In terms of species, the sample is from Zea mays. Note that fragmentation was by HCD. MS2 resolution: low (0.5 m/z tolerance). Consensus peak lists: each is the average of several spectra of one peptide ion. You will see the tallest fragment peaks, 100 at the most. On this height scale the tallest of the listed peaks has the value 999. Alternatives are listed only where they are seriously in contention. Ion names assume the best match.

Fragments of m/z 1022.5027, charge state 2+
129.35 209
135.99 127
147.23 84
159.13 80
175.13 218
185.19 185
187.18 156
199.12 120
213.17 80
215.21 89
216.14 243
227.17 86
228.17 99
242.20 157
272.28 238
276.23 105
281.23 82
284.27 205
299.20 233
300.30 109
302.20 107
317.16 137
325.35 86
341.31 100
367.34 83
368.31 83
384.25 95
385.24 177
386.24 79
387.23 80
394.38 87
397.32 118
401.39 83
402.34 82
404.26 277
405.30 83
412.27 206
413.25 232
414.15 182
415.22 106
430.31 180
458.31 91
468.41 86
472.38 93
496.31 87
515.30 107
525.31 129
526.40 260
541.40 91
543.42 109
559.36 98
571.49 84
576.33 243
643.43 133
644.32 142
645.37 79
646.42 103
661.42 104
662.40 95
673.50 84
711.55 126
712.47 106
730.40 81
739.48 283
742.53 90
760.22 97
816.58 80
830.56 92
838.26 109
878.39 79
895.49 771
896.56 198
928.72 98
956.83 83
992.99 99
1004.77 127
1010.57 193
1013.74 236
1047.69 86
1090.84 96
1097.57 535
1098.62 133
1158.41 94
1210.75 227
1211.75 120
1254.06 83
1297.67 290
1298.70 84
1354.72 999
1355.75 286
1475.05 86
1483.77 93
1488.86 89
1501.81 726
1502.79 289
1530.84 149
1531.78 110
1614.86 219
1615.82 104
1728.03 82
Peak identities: 175.13 -> y1; 199.12 -> b2-NH3; 215.21 -> y2-NH3; 216.14 -> b2; 299.20 -> b3-H2O; 317.16 -> b3; 387.23 -> y4-NH3; 404.26 -> y4; 405.30 -> y4 iso1; 412.27 -> b4-H2O; 413.25 -> b4-NH3; 430.31 -> b4; 515.30 -> a5; 525.31 -> b5-H2O; 526.40 -> b5-NH3; 543.42 -> b5; 559.36 -> y6-NH3; 576.33 -> y6; 673.50 -> b6-NH3; 730.40 -> b7-NH3; 739.48 -> y7; 816.58 -> b8-H2O; 878.39 -> y9-NH3; 895.49 -> y9; 896.56 -> y9 iso1; 1010.57 -> y10; 1013.74 -> prec-H2O(2+); 1097.57 -> y11; 1098.62 -> y11 iso1; 1210.75 -> y12; 1211.75 -> y12 iso1; 1297.67 -> y13; 1298.70 -> y13 iso1; 1354.72 -> y14; 1355.75 -> y14 iso1; 1483.77 -> y15-H2O; 1501.81 -> y15; 1502.79 -> y15 iso1; 1614.86 -> y16; 1615.82 -> y16 iso1; 1728.03 -> y17
Top candidate: QSTLLFGSLSDGVYGDATGR, very high
Modifications: none
Chemical formula: C88H138N24O32
Theoretical neutral mass: 2042.9909 Da
Explained intensity: 59%
Order taken from the database: Q1-S2, G12-V13, G15-D16, A17-G19